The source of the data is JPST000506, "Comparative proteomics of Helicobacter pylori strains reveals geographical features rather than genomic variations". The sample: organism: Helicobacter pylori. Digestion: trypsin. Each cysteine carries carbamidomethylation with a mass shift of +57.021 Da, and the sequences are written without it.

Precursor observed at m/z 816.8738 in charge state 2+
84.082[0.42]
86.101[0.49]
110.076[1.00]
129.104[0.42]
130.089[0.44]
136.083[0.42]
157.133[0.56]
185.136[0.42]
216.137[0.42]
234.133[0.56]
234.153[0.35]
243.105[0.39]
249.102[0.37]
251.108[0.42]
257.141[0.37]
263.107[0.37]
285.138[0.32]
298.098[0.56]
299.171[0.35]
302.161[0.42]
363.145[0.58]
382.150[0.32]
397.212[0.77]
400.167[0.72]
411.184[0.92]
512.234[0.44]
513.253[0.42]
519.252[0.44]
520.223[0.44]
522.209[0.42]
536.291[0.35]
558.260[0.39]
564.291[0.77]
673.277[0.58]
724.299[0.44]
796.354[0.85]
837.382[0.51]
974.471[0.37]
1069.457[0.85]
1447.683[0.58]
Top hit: LANQHCIHFDYSK [high, 99%]
PTMs: only the fixed ones
Error: -11.3 ppm
Explained intensity: 30%
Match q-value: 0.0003
Precursor neutral mass: 1631.733 Da
Explained peaks: y6 796.354 | y8 1069.457 | y3 397.212 | b5 564.291 | a2 157.133 | y4 512.234 | y2-18 216.137 | y1-18 129.104 | b8 974.471 | a5 536.291 | b3 299.171